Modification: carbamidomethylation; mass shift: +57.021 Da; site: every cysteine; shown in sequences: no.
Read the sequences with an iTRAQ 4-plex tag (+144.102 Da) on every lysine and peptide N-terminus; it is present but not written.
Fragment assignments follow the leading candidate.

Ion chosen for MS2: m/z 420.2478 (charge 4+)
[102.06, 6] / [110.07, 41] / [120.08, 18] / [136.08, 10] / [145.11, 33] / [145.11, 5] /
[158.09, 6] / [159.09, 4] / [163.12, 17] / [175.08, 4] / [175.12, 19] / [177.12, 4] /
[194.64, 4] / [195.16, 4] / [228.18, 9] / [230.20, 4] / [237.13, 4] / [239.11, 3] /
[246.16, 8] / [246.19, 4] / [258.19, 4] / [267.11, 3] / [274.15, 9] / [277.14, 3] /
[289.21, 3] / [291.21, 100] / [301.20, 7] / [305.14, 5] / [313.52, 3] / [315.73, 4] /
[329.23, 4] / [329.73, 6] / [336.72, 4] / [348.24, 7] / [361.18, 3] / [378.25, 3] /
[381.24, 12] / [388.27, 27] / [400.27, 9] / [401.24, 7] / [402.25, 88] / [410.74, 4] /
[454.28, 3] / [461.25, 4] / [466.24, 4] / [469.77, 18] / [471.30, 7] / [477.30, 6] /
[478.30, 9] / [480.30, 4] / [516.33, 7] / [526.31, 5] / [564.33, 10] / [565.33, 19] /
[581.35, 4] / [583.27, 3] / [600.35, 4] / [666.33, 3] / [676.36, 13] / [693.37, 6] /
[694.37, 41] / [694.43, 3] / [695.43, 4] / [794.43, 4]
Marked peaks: 291.21 [y1], 516.33 [y3], 336.72 [y4 2+], 401.24 [y5 2+], 469.77 [y6 2+], 313.52 [y6 3+], 526.31 [y7 2+], 381.24 [b2], 480.30 [b3], 402.25 [y2-NH3], 461.25 [y6-NH3 2+], 237.13 [internal HV], 239.11 [internal HE-CO], 267.11 [internal HE], 102.06 [imm. E], 110.07 [imm. H], 120.08 [imm. F], 145.11 [intact tag]
Top hit: VHVFIHERPQK [98%]
Matched intensity: 51%; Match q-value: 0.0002; Organism: Mus musculus; Measured neutral mass: 1676.962 Da; Stretches of unproven order: V1-H2, P9-Q10

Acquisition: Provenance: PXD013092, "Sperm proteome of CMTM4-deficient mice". The sample was sourced from Mus musculus. The peptides result from digestion with trypsin. Recorded on Q Exactive.